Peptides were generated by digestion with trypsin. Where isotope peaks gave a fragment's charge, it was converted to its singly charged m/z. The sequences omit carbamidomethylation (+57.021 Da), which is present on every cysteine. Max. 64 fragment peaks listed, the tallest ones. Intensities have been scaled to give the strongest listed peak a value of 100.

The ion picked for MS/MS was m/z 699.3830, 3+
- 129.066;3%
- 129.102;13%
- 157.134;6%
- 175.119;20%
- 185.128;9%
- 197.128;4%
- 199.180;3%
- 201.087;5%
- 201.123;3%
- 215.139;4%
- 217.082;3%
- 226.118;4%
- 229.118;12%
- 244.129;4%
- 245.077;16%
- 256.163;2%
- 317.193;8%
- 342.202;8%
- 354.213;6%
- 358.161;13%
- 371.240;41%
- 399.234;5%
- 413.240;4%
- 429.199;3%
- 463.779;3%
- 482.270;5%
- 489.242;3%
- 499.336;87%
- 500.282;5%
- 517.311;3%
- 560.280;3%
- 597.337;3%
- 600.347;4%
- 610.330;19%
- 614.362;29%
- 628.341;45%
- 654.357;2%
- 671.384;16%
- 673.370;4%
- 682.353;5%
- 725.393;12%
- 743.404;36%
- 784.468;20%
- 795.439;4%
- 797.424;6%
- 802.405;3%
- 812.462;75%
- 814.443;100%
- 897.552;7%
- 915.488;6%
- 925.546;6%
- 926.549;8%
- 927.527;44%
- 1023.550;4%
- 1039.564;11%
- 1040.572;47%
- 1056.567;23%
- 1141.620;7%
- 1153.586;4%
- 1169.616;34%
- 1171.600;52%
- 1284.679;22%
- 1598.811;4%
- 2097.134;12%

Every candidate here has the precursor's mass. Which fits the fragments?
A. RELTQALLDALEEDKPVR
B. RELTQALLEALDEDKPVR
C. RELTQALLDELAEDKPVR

Choose C, RELTQALLDELAEDKPVR. Matched b and y ions per candidate: 14 for A, 12 for B and 17 for C.

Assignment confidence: almost certain
Peak labels:
814.44: y7
499.34: y4
812.46: b7
1171.60: y10
1040.57: b9
628.34: b5
927.53: y8
371.24: y3
743.40: y6
1169.62: b10
614.36: y5
1056.57: y9
1284.68: y11
175.12: y1
784.47: a7
610.33: b5-H2O
245.08: internal DE
358.16: internal LDE
725.39: y6-H2O
229.12: internal LD
185.13: internal AL
342.20: internal LLD
897.55: a8
1141.62: a10
157.13: internal AL-CO
925.55: b8
354.21: y3-NH3
201.09: internal AE
682.35: b6-NH3
500.28: b4
399.23: b3
482.27: b4-H2O
215.14: internal LT
244.13: internal DK
1153.59: y10-H2O
600.35: a5
795.44: b7-NH3
1023.55: b9-NH3
413.24: internal ALLD
197.13: internal PV
429.20: internal DELA
217.08: internal DE-CO
597.34: y5-NH3
201.12: internal LD-CO